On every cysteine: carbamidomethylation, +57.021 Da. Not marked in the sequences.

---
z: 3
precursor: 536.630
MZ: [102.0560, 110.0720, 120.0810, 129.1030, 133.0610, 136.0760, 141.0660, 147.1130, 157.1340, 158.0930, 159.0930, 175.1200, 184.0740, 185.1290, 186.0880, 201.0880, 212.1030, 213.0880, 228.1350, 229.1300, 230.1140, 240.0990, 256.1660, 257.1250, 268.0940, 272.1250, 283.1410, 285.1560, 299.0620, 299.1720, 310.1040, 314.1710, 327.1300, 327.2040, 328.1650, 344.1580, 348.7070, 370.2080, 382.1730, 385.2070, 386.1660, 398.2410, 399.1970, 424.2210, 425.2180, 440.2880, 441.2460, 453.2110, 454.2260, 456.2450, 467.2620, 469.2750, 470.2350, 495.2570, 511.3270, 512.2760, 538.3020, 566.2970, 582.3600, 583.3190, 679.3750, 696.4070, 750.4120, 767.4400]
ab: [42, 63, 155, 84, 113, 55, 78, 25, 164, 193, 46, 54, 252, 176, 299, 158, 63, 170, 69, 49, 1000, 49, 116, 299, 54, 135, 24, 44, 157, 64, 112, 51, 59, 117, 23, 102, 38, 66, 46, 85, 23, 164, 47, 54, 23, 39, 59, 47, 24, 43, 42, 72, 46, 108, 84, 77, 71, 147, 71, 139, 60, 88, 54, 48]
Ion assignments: 230.1140 -> y2; 186.0880 -> b2; 257.1250 -> b3; 158.0930 -> a2; 185.1290 -> internal-AI; 213.0880 -> y2-NH3; 157.1340 -> internal-AI-CO; 201.0880 -> internal-AE; 566.2970 -> b7-NH3; 583.3190 -> b7; 272.1250 -> internal-AEA; 327.2040 -> internal-AAIA; 256.1660 -> internal-AAI; 133.0610 -> y1; 495.2570 -> b6-NH3; 344.1580 -> y3; 696.4070 -> b8; 385.2070 -> internal-AIAE; 512.2760 -> b6; 228.1350 -> internal-IN; 370.2080 -> b4; 299.1720 -> internal-AIN; 212.1030 -> y2-H2O; 679.3750 -> b8-NH3; 441.2460 -> b5; 327.1300 -> y3-NH3; 750.4120 -> b9-NH3; 424.2210 -> b5-NH3; 314.1710 -> internal-IAE; 229.1300 -> a3; 240.0990 -> b3-NH3; 767.4400 -> b9; 102.0560 -> imm(E)
Potential peptides:
- NAAIAAALAIAEAINPN: 99%
Molecular formula: C70H118N20O23
Share of listed intensity explained: 68%
Bond coverage: 11 of 16
Organism: Neurospora crassa
Measured neutral mass: 1606.868 Da
Specificity: one end was not made by the enzyme
Residues whose order the peaks leave open: N1-A2, I10-I14

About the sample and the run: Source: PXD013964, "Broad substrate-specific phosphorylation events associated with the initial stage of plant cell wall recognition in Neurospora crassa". Species sampled: Neurospora crassa. Experimental condition: strain: FGSC 2489; genotype: wild type; medium: Vogel's salts, pre-grown on 2% sucrose; treatment: D-xylose; dose: 2 mM; time: 2 minute. Proteins were subjected to digestion with trypsin. The mass spectrometer used for acquisition was Q Exactive.